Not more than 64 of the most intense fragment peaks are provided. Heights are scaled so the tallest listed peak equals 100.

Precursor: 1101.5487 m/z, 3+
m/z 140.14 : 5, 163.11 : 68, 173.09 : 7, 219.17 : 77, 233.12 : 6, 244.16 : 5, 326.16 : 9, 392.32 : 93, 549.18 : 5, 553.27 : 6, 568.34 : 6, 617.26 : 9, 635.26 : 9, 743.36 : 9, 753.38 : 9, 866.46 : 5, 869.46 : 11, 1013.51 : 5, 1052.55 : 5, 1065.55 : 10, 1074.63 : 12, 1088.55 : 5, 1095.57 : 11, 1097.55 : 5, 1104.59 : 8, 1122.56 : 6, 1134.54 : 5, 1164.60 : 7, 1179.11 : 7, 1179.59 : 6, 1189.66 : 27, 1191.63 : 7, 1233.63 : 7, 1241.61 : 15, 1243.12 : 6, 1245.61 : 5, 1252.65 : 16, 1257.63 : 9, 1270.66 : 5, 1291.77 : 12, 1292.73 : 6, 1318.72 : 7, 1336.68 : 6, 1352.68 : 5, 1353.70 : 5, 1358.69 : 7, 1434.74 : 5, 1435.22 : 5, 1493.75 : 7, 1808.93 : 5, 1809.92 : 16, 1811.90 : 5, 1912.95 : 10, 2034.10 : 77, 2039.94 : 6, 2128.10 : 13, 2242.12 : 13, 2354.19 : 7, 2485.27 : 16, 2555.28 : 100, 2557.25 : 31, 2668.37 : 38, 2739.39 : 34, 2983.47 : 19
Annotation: {"1074.63": "y9", "1189.66": "y10", "1912.95": "y16", "1013.51": "y17^2", "2242.12": "y19", "2555.28": "y22", "2668.37": "y23", "2739.39": "y24", "1434.74": "y25^2", "2983.47": "y26", "173.09": "b2", "635.26": "b6", "1233.63": "y21-18^2", "617.26": "b6-18"}
Putative IDs:
- TAFDEAIAELDTLSEESYKDSTLIMQLLR (highly likely, 90%)
Error: -1.0 ppm
Explained intensity: 30%
Bonds covered: 11 of 28
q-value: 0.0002
Source protein: 14-3-3 protein zeta/delta (YWHAZ, P63104)
Protein positions: 194-222
Precursor neutral mass: 3301.624 Da
Order not fixed by the main ion series: T1-A2, A8-L10, D11-T12, S14-K19, S21-R29

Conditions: Material from Homo sapiens was analysed. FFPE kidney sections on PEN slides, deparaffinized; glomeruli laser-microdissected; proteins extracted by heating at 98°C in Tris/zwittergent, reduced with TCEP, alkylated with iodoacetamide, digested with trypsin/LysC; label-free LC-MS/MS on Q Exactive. Sample details: material: kidney glomeruli (laser-microdissected, FFPE biopsy); clinical group: primary focal segmental glomerulosclerosis. For digestion, trypsin was used. MS used: Q Exactive.